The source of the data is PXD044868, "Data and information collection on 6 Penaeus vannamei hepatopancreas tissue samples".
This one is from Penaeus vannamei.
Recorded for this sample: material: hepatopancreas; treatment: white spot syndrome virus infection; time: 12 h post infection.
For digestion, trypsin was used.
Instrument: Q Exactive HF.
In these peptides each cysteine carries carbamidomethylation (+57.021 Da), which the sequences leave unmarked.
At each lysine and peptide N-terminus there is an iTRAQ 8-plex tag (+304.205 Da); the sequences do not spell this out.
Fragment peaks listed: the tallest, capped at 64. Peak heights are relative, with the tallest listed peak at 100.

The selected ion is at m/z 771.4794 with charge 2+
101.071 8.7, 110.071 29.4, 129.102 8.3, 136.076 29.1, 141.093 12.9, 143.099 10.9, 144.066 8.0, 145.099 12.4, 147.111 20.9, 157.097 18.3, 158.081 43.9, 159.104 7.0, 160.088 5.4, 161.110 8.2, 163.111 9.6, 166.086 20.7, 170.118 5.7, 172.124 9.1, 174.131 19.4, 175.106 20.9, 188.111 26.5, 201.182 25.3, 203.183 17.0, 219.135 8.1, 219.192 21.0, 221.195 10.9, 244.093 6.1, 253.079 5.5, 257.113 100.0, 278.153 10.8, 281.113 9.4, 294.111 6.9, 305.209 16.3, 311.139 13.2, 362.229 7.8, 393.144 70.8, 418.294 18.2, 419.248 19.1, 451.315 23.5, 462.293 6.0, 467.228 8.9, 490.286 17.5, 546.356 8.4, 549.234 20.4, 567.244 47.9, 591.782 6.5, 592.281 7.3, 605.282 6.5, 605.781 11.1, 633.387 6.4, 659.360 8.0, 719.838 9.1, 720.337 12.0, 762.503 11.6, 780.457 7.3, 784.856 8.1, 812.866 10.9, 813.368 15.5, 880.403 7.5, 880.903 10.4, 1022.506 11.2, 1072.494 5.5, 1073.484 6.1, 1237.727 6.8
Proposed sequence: IQSFPTLK
Certainty: highly likely, 90%
Modified residues: only the fixed ones
Theoretical neutral mass: 1540.9438 Da
Intensity explained: 8%
Observed mass: 1540.944 Da
Order not fixed by the main ion series: P5-L7
Peak annotations: 101.071 is Q immonium | 418.294 is b1 | 451.315 is y1 | 546.356 is b2 | 633.387 is b3 | 762.503 is y4 | 780.457 is b4